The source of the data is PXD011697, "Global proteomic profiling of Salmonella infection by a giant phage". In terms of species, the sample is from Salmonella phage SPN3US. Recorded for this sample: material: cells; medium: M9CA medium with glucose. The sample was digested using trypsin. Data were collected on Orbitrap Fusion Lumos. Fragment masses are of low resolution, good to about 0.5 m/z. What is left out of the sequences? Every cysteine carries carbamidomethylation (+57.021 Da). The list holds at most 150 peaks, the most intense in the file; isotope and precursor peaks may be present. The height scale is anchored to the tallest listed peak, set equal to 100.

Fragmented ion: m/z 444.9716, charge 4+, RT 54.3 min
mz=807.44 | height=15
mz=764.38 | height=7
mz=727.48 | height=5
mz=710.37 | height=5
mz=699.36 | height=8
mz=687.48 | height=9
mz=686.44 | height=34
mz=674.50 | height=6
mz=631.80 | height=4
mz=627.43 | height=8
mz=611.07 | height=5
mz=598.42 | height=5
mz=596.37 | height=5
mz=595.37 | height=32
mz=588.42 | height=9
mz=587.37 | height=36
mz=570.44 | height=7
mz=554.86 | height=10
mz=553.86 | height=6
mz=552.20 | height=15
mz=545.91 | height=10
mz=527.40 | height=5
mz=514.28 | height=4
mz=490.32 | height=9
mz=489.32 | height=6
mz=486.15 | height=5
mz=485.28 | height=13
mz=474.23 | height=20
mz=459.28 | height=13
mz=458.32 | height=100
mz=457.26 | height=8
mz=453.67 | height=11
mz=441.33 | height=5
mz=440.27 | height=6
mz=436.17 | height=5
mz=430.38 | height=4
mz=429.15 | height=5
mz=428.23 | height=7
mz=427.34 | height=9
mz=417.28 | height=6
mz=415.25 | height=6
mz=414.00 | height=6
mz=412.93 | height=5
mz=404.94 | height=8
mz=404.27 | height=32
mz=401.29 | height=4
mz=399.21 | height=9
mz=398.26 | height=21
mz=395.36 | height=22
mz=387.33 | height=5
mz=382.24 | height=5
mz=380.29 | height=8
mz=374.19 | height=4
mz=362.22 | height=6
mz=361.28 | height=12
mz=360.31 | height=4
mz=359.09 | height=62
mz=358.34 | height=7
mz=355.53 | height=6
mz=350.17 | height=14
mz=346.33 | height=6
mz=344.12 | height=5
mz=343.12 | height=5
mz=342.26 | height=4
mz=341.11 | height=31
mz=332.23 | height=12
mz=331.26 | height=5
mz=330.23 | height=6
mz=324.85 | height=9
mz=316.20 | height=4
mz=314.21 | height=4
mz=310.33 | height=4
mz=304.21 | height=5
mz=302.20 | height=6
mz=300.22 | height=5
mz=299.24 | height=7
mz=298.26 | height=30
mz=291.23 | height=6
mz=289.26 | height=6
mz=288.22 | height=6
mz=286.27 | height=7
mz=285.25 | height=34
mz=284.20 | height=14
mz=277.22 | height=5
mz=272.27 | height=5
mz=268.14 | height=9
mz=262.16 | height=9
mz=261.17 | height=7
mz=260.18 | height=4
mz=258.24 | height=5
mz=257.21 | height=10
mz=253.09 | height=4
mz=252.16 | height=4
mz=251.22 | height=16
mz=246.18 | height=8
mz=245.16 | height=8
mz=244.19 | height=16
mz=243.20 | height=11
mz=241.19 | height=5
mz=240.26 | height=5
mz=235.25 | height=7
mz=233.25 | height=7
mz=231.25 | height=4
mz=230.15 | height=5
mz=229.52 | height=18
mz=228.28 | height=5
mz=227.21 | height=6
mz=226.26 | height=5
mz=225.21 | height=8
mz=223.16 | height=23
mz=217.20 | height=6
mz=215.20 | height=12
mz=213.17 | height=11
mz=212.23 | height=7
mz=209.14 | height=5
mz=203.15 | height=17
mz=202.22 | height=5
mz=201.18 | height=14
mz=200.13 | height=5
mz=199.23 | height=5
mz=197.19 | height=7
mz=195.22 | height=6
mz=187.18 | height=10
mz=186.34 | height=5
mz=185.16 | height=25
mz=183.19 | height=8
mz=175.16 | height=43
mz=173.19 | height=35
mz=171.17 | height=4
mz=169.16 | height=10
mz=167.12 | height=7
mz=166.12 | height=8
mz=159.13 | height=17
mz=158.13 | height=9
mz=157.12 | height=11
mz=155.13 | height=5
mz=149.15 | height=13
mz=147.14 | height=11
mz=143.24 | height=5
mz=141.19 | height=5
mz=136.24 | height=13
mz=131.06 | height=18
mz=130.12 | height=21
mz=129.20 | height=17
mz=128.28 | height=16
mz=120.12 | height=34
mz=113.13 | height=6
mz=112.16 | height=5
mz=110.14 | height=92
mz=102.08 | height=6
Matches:
  ASIFHIEGDPDHPVSR (99%)
Elemental formula: C78H117N23O25
Calculated mass: 1775.8591 Da
Intensity explained: 28%
Matched peaks:
m/z 175.16: y1
m/z 262.16: y2
m/z 361.28: y3
m/z 458.32: y4
m/z 595.37: y5
m/z 298.26: y5++
m/z 710.37: y6
m/z 807.44: y7
m/z 404.27: y7++
m/z 490.32: y9++
m/z 554.86: y10++
m/z 159.13: b2
m/z 272.27: b3
m/z 157.12: y1-H2O
m/z 244.19: a3 or y2-H2O
m/z 110.14: imm. H
m/z 120.12: imm. F
m/z 459.28: y4 M+1
m/z 596.37: y5 M+1